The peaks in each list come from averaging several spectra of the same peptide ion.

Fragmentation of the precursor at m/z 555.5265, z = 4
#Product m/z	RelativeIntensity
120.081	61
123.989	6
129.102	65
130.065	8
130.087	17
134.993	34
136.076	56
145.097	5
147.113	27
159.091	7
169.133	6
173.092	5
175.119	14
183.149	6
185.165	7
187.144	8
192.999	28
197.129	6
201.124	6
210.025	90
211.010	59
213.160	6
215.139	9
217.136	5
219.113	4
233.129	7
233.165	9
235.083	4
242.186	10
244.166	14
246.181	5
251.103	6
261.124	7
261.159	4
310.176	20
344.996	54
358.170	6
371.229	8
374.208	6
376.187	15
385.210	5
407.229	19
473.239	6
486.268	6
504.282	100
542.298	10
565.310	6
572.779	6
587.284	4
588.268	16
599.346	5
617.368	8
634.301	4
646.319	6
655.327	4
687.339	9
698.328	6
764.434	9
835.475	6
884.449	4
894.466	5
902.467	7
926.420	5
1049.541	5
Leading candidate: LKEVMEYHNFQLVN(deam)YYK - secure, 99%
Formula: C104H151N23O29S
Monoisotopic mass: 2218.0769 Da
Matched intensity: 31%
Bond coverage: 9 of 16
Protein: Adenylosuccinate synthetase (purA, P0A7D4)
Protein positions: 162-178
Order not shown by the fragments: L1-K2, V4-N9, Q11-L12
Annotated peaks: imm. F 120.081, y1-H2O 129.102, y1-NH3 130.087, imm. Y 136.076, y1 147.113, b2 242.186, y2 310.176, b3 371.229, y3 473.239, b9²⁺ 572.779, y4 588.268, b10²⁺ 646.319, y5 687.339

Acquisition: organism=Escherichia coli. The experiment used HCD for fragmentation.